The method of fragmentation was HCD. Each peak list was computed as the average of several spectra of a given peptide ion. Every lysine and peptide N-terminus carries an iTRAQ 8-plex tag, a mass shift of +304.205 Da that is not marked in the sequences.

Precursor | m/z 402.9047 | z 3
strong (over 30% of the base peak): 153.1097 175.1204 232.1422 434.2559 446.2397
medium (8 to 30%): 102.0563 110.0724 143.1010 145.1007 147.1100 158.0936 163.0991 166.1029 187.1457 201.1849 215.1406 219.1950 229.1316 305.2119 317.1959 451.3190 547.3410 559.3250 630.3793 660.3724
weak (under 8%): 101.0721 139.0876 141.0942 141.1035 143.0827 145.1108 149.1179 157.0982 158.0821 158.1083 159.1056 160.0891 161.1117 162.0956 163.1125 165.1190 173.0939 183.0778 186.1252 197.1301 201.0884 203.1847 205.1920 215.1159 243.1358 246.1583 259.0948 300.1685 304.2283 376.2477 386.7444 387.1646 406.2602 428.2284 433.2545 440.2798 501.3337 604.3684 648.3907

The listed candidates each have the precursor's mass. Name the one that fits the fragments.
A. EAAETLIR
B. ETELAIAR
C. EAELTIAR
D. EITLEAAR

Answer: D

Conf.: 0.99
Annotated peaks: b1 (434.2559), y1 (175.1204), y4 (446.2397), y3 (317.1959), y5 (559.3250), int. IT-28 (187.1457), y1-17 (158.0936), b2 (547.3410), y6 (660.3724), int. IT (215.1406), b3-18 (630.3793), y2-17 (229.1316), intact tag (305.2119), imm. E (102.0563), a1 (406.2602), y4-18 (428.2284), y2 (246.1583), y3-17 (300.1685), int. LE (243.1358), int. IT-18 (197.1301), int. EA-18 (183.0778), b3 (648.3907), int. AA (143.0827), int. EA-28 (173.0939), int. EA (201.0884)